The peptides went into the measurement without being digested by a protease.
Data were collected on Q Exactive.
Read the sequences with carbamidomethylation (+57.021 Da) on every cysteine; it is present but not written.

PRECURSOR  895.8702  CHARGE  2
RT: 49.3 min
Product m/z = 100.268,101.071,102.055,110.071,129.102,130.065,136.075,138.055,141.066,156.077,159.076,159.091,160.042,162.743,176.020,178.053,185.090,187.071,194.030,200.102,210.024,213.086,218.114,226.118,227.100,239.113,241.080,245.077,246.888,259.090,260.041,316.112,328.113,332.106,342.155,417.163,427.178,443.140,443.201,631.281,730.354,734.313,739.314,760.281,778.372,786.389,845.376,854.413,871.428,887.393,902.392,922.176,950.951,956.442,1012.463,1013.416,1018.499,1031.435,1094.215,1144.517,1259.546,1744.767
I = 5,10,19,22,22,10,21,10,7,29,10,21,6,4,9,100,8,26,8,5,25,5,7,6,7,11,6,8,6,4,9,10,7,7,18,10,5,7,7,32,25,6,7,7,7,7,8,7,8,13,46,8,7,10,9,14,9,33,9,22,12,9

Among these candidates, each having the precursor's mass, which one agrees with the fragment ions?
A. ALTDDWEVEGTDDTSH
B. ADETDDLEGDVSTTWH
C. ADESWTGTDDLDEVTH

B: ADETDDLEGDVSTTWH. In terms of matched b and y ions, the counts are 1 for A, 13 for B and 3 for C.

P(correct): 0.99
Labelled peaks: 902.392 -> y8, 1031.435 -> y9, 631.281 -> y5, 156.077 -> y1, 187.071 -> b2, 730.354 -> y6, 1144.517 -> y10, 110.071 -> H immonium, 159.091 -> W immonium, 102.055 -> E immonium, 342.155 -> y2, 1013.416 -> y9-H2O, 1259.546 -> y11, 159.076 -> a2, 417.163 -> b4, 316.112 -> b3, 245.077 -> DE internal, 845.376 -> y7, 443.201 -> y3, 332.106 -> TDD internal